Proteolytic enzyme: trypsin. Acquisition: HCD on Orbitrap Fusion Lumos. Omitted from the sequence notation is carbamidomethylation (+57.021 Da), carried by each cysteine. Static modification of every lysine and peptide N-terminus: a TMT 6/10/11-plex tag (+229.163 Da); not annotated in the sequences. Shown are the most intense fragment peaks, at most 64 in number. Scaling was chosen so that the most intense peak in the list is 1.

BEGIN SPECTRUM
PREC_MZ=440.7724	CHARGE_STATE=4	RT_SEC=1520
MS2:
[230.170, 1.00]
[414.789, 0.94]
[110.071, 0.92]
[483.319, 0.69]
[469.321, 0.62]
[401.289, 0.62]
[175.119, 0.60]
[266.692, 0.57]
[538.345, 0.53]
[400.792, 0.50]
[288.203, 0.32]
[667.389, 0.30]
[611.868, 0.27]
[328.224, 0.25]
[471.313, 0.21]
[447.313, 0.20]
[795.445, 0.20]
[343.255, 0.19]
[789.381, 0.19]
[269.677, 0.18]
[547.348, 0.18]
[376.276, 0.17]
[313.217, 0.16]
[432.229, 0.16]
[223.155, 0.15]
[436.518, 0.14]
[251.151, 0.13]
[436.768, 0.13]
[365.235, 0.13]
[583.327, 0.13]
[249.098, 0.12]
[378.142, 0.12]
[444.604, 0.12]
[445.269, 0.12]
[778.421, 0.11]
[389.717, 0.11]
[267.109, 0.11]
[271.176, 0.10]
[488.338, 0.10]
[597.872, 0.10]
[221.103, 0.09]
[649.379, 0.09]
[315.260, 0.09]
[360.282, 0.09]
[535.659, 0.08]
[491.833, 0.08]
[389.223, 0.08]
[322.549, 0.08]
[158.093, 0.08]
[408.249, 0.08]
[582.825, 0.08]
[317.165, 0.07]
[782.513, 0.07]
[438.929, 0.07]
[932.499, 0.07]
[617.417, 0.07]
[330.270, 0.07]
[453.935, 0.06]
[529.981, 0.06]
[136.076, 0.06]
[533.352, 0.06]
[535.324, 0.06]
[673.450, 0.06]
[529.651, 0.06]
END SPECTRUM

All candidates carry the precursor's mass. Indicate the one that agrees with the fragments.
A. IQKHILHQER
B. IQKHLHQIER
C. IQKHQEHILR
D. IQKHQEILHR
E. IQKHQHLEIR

Answer: C
Matches among the b and y ions: 8 for A, 8 for B, 18 for C, 15 for D and 12 for E.

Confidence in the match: very high, 99%
Fragment ions:
175.119	y1
288.203	y2
401.289	y3
538.345	y4
269.677	y4++
667.389	y5
795.445	y6
932.499	y7
343.255	b1
471.313	b2
414.789	b3++
483.319	b4++
322.549	b4+++
547.348	b5++
365.235	b5+++
611.868	b6++
408.249	b6+++
453.935	b7+++
158.093	y1-NH3
271.176	y2-NH3
649.379	y5-H2O
778.421	y6-NH3
389.223	y6-H2O++
389.717	y6-NH3++
315.260	a1
436.518	precursor-NH3++++
223.155	int(HI-CO)
249.098	int(EH-H2O)
251.151	int(HI)
267.109	int(EH)
110.071	immonium H
230.170	cleaved tag
436.768	precursor-NH3++++ M+1